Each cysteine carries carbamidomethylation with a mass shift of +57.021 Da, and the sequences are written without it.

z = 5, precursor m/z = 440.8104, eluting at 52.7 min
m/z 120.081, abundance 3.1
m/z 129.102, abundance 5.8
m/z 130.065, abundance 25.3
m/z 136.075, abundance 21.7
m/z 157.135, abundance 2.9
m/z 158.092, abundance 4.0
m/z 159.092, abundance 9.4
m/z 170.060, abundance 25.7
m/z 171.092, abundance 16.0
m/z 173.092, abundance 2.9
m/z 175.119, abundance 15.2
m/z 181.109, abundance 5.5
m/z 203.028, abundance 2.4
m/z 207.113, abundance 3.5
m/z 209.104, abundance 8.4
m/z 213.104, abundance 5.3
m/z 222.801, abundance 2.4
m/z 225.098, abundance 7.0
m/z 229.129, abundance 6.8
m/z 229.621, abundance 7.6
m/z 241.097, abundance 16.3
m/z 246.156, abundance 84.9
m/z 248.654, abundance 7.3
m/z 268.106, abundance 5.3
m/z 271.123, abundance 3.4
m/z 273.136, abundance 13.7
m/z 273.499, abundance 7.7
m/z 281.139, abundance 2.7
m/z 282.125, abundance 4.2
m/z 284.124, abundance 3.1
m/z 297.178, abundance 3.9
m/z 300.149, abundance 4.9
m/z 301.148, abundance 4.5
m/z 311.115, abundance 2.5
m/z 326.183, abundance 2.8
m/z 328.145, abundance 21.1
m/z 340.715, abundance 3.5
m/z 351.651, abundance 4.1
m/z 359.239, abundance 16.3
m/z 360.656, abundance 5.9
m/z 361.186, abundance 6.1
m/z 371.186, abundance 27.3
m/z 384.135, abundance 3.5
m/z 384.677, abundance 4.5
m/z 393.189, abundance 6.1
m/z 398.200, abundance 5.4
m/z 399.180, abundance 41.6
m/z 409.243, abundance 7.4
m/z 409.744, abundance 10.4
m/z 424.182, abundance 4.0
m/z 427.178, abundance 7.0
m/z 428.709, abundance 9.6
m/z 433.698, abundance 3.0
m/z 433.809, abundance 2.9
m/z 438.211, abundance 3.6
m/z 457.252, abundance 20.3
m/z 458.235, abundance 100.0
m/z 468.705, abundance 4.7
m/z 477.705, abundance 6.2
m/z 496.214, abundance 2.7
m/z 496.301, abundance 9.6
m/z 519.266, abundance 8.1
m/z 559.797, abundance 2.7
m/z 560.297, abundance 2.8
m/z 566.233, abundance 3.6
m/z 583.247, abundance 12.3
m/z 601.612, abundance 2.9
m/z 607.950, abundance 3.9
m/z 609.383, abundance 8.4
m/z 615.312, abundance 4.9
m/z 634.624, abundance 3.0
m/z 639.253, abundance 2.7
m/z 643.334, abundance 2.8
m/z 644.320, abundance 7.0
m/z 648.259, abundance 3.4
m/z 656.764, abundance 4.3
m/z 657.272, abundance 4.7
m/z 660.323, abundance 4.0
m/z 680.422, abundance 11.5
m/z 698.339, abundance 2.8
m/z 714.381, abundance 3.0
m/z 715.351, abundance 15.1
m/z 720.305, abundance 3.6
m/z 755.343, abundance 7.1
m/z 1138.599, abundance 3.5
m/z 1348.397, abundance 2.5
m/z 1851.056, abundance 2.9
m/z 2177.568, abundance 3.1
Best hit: HSGVSDHYAENDAHALHLAR (confidence 99%)
Modifications: none; Chemical formula: C93H138N32O31; Monoisotopic mass: 2199.0206 Da; Precursor mass error: -2.2 ppm; Intensity explained: 31%; Backbone bonds with an ion: 12 of 19; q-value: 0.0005; Protein match: Propionyl CoA carboxylase beta subunit (lpg1827, Q5ZUH1); Location: 241-260; Species: Legionella pneumophila; Order taken from the database: H1-S2, G3-D6, Y8-A9, E10-D12
Peak labels: 136.075 [imm Y] | 158.092 [y1-17] | 175.119 [y1] | 225.098 [b2] | 229.129 [y2-17] | 246.156 [y2] | 248.654 [y4(2+)] | 340.715 [y6(2+)] | 351.651 [b7-18(2+)] | 359.239 [y3] | 360.656 [b7(2+)] | 409.243 [y7(2+)] | 468.705 [b9-18(2+)] | 477.705 [b9(2+)] | 496.301 [y4] | 583.247 [b6] | 609.383 [y5] | 615.312 [y11-17(2+)] | 656.764 [b12(2+)] | 657.272 [b12(2+) iso1] | 680.422 [y6] | 720.305 [b7]

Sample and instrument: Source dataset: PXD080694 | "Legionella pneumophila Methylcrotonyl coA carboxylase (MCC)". Species listed for the study: Legionella pneumophila subsp. pneumophila and Legionella pneumophila subsp. pneumophila str. Philadelphia 1. Recorded for this sample: strain: Philadelphia 1 (ATCC 33152); extract: StrepXT affinity purification, SDS-PAGE gel band. Protein digestion was performed with trypsin. Instrument = Orbitrap Exploris 240.